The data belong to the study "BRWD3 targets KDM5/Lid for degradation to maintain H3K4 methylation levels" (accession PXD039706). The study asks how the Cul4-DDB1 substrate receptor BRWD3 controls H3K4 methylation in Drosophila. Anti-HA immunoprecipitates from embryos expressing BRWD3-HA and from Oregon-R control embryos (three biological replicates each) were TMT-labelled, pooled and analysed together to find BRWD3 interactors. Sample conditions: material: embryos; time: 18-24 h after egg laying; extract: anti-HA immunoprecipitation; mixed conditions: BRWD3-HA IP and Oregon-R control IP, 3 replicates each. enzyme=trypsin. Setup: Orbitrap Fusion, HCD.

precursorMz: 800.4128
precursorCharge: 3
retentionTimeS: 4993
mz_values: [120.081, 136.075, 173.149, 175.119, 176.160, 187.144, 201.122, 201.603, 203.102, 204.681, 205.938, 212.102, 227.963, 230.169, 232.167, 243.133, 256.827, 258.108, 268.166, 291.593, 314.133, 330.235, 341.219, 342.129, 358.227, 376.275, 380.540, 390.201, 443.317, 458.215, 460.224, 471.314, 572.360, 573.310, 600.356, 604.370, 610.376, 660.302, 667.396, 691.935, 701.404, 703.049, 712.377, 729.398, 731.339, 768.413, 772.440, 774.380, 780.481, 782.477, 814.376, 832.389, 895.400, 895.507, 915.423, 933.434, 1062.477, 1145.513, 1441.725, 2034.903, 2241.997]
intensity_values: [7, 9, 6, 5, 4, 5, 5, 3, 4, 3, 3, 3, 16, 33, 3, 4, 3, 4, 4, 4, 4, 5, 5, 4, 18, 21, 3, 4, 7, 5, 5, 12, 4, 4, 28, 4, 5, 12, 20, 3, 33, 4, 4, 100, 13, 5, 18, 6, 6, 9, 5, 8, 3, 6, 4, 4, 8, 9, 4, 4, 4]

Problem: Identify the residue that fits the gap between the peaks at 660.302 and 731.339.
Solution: Gap: 71.037 | Match: alanine (A) | Residue mass: 71.037

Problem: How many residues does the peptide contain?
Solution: 18 residues long.

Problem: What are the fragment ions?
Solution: 230.17 tag ion | 376.28 y1 | 667.40 y4 | 731.34 b5 | 660.30 b4 | 1145.51 b9-H2O | 832.39 b6 | 1062.48 b8 | 120.08 imm. F | 895.51 y6 | 780.48 y5 | 460.22 b2 | 610.38 y3 | 814.38 b6-H2O | 933.43 b7 | 915.42 b7-H2O

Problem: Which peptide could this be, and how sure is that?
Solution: [TMT6plex]-DDEAATTETIDLDLGSFK[TMT6plex], probability 99%

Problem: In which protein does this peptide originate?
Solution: Heat shock protein 83 (Gp93, Q9VAY2), residues 21 to 38 (other genes whose proteins hold it: 1).

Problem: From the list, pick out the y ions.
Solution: y1, y3, y4, y5 and y6.